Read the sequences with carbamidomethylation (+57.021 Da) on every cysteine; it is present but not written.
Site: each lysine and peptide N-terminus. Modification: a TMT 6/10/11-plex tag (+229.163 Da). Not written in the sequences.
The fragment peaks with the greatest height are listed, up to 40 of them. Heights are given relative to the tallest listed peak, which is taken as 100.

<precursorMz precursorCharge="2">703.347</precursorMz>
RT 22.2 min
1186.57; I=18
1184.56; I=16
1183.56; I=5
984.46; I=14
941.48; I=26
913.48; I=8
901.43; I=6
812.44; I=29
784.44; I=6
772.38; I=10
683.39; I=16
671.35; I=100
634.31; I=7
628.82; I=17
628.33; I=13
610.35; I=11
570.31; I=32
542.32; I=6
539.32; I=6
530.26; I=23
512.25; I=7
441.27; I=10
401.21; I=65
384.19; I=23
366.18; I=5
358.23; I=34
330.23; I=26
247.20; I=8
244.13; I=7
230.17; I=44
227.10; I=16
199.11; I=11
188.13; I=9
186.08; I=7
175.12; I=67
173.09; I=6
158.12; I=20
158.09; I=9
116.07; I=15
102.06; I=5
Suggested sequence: QM[Oxidation]EIEEPER
How sure: secure, 99%
Alternatives: nothing close
Molecular formula: C55[13C]4H97N14[15N]O22S; Calculated monoisotopic mass: 1404.6758 Da; Intensity explained: 73%; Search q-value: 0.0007; Protein match: Sodium channel protein type 4 subunit alpha (Scn4a, Q9ER60); Protein's organism: Mus musculus; Observed mass: 1404.679 Da
Annotated peaks: 102.06 immonium E | 158.09 y1-NH3 | 175.12 y1 | 230.17 cleaved tag | 330.23 a1 | 358.23 b1 | 384.19 y3-NH3 | 401.21 y3 | 441.27 b2-CH4SO | 512.25 y4-H2O | 530.26 y4 | 570.31 b3-CH4SO | 634.31 b3 | 671.35 p-CH4SO++ | 683.39 b4-CH4SO | 772.38 y6 | 812.44 b5-CH4SO | 901.43 y7 | 941.48 b6-CH4SO | 984.46 y8-CH4SO

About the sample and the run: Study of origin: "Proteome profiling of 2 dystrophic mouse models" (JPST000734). Species sampled: Mus musculus. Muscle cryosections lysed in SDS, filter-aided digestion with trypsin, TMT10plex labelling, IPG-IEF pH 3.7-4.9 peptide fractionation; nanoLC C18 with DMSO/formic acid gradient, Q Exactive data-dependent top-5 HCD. Sample conditions: strain: C57BL/6 background; material: tibialis anterior muscle; health: mixed: healthy and Duchenne muscular dystrophy models; time: 80 weeks of age; multiplexed genotypes: wild type, mdx, mdx52 (3 mice each); fraction: IEF fraction 27. The digestion used trypsin. Spectra were recorded on Q Exactive using HCD fragmentation.